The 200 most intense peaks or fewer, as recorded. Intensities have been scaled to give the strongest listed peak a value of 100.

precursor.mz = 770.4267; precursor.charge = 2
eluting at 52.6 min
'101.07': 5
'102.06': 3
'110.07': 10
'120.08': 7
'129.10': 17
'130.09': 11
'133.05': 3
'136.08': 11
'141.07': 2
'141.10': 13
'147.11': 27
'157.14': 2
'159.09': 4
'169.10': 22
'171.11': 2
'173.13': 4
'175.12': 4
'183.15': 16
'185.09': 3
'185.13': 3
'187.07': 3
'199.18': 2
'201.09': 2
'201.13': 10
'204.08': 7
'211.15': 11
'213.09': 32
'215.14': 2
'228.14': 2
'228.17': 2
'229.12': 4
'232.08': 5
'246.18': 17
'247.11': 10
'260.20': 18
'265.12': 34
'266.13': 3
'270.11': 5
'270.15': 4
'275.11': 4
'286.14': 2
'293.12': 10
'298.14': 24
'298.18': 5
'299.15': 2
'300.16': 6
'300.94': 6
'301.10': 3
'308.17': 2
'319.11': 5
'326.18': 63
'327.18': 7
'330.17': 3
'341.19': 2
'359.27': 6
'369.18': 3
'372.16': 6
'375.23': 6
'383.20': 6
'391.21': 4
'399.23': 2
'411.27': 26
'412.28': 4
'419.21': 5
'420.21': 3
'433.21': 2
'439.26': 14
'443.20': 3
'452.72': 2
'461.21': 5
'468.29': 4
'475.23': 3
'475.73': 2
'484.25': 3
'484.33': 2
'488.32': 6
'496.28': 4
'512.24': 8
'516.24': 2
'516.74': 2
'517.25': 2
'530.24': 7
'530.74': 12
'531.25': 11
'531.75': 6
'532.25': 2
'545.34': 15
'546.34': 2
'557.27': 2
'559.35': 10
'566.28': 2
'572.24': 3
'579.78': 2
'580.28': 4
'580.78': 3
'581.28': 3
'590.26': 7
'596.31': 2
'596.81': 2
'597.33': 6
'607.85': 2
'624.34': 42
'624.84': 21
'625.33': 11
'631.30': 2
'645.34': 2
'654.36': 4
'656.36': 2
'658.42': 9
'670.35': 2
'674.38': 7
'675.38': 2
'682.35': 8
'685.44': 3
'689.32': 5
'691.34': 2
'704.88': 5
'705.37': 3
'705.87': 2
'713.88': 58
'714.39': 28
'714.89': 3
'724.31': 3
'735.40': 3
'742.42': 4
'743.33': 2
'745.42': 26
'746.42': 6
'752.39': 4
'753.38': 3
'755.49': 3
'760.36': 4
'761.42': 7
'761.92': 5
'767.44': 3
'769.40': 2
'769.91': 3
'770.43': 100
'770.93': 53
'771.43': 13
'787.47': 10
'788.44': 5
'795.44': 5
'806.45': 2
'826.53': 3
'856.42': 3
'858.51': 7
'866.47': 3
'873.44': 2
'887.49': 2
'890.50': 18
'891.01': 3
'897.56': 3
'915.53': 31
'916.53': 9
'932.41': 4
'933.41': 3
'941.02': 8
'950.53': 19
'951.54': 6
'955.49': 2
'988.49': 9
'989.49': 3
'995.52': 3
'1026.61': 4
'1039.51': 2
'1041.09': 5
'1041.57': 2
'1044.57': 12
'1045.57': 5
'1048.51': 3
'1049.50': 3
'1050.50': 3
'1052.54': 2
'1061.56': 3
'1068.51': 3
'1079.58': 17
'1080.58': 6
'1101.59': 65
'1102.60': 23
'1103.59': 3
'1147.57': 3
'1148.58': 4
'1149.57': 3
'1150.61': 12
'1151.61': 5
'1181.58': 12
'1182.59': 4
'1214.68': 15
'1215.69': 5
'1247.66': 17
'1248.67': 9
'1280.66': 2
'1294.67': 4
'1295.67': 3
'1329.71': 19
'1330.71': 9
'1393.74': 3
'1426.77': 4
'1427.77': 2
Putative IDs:
1. LPDIGEGIAEGEIVK: very strong
Mods: none | Calculated monoisotopic mass: 1538.8192 Da | Backbone bonds with an ion: 14 of 14 | Residues whose order the peaks leave open: none
Marked peaks:
Imm-E 102.06
y1-H2O+ 129.10
y1-NH3+ 130.09
y1+ 147.11
int. IA-CO 157.14
int. IG 171.11
a2+ 183.15
int. PD-CO 185.09
int. IA 185.13
int. GE 187.07
int. AE 201.09
int. DI-CO 201.13
b2+ 211.15
int. PD 213.09
y2-H2O+ 228.17
int. DI 229.12
y2+ 246.18
int. DIG 286.14
a3+ 298.18
int. IGE 300.16
b3-H2O+ 308.17
b3+ 326.18
b3+ isotope 327.18
y3+ 359.27
int. PDIG 383.20
int. GEIV 399.23
a4+ 411.27
b4+ 439.26
a5+ 468.29
y4+ 488.32
b5+ 496.28
int. PDIGE 512.24
y5+ 545.34
y5+ isotope 546.34
a6+ 597.33
y12++ 607.85
b6+ 625.33
a7+ 654.36
y13-H2O++ 656.36
y6+ 674.38
y6+ isotope 675.38
b7+ 682.35
y14-H2O++ 704.88
y14-H2O++ isotope 705.37
y14-H2O++ 2nd isotope 705.87
y14++ 713.88
y14++ isotope 714.39
y14++ 2nd isotope 714.89
y7+ 745.42
y7+ isotope 746.42
p-H2O++ 761.42
p-H2O++ isotope 761.92
a8+ 767.44
p++ 770.43
p++ isotope 770.93
p++ 2nd isotope 771.43
b8+ 795.44
y8+ 858.51
b9+ 866.47
y9+ 915.53
y9+ isotope 916.53
b10+ 995.52
y10+ 1044.57
y10+ isotope 1045.57
b11+ 1052.54
y11+ 1101.59
y11+ isotope 1102.60
b12+ 1181.58
b12+ isotope 1182.59
y12+ 1214.68
y12+ isotope 1215.69
b13+ 1294.67
b13+ isotope 1295.67
y13+ 1329.71
y13+ isotope 1330.71
b14+ 1393.74
y14+ 1426.77
y14+ isotope 1427.77
Likely interfering peptide: C(cam)ASLTPAEQAEKEAAGLTPVIR, charge 3, m/z 771.41; its peaks: y1+ 175.12, b2+ 232.08, b3+ 319.11, y4+ 484.33, y7+ 755.49, y8+ 826.53, y9+ 897.56, y10+ 1026.61

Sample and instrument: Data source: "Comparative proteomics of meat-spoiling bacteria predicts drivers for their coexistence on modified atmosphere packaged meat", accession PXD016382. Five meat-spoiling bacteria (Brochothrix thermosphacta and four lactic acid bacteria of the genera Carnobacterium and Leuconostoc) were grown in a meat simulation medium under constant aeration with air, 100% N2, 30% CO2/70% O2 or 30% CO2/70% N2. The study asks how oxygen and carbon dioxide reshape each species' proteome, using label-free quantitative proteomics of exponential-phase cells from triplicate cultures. Experimental condition: material: bacterial cells; medium: meat simulation medium; time: exponential growth phase. Proteins were subjected to digestion with trypsin. How were the spectra acquired? On Q Exactive HF-X, using HCD.